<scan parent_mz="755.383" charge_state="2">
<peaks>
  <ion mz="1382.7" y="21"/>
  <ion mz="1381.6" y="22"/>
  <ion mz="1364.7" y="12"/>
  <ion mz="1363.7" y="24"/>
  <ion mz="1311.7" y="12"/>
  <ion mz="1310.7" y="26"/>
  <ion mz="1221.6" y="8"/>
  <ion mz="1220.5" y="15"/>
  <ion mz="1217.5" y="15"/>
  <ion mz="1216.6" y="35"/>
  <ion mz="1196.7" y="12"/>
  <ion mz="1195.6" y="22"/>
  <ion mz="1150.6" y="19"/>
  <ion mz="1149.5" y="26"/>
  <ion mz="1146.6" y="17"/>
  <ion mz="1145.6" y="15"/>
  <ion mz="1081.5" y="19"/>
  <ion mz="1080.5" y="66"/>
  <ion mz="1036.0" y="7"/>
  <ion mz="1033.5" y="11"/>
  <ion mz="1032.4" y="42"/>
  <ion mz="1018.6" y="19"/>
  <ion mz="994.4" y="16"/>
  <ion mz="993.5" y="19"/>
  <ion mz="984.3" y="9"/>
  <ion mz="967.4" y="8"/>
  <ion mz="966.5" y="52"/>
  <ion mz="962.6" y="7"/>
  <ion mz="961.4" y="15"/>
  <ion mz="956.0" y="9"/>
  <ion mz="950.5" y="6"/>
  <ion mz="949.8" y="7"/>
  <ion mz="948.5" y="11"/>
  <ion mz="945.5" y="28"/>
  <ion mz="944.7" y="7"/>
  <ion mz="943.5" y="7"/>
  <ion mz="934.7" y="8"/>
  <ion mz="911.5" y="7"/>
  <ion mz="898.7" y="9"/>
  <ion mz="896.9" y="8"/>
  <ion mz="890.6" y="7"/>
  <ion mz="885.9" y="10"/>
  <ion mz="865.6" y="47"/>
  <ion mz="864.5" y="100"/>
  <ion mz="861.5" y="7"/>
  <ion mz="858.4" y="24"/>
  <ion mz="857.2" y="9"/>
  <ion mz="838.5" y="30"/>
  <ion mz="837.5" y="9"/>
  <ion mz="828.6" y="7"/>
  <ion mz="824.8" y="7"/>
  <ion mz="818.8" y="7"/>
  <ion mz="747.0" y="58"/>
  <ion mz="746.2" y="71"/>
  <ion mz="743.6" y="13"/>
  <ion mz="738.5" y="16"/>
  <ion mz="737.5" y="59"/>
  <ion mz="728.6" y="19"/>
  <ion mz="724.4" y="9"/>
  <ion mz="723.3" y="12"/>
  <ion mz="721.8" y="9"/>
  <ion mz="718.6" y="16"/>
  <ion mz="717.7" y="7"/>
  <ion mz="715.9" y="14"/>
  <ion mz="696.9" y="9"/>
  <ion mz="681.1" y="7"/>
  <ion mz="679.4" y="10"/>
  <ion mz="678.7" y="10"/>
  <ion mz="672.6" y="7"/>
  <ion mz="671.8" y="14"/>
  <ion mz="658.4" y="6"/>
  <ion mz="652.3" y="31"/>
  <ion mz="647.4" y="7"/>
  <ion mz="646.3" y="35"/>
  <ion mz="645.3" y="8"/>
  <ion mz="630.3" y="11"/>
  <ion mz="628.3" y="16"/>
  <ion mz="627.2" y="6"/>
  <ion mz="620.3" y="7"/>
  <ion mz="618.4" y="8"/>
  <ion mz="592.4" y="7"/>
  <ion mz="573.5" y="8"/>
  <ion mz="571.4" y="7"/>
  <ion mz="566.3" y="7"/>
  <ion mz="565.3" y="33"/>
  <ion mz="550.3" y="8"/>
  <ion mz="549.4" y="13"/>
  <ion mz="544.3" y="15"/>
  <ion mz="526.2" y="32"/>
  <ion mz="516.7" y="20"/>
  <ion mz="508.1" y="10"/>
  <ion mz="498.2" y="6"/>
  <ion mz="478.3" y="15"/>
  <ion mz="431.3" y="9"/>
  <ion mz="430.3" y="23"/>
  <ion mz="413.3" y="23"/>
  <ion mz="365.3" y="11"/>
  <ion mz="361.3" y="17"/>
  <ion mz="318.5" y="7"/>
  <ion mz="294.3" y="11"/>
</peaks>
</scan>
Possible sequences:
1. KADDSEPFAALAFK (0.99)
Intensity explained: 46%
Precursor neutral mass: 1508.751 Da
Fragment assignments:
y2	294.3
y3	365.3
b4-NH3	413.3
b4	430.3
b4 13C	431.3
y4	478.3
y5	549.4
a6	618.4
y6	620.3
b6-H2O	628.3
b6	646.3
b6 13C	647.4
precursor-H2O^2+	746.2
y8	864.5
y8 13C	865.6
b8	890.6
b9-H2O	943.5
b9	961.4
b9 13C	962.6
y9	993.5
b10	1032.4
b10 13C	1033.5
y10	1080.5
y10 13C	1081.5
b11	1145.6
y11	1195.6
y11 13C	1196.7
b12	1216.6
b12 13C	1217.5
y12	1310.7
y12 13C	1311.7
b13	1363.7
y13	1381.6
y13 13C	1382.7

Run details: Species in the dataset: Bathymodiolus thermophilus and Bathymodiolus azoricus. Recorded for this sample: material: gill tissue. The protease here was trypsin. MS2 resolution: low (0.5 m/z tolerance).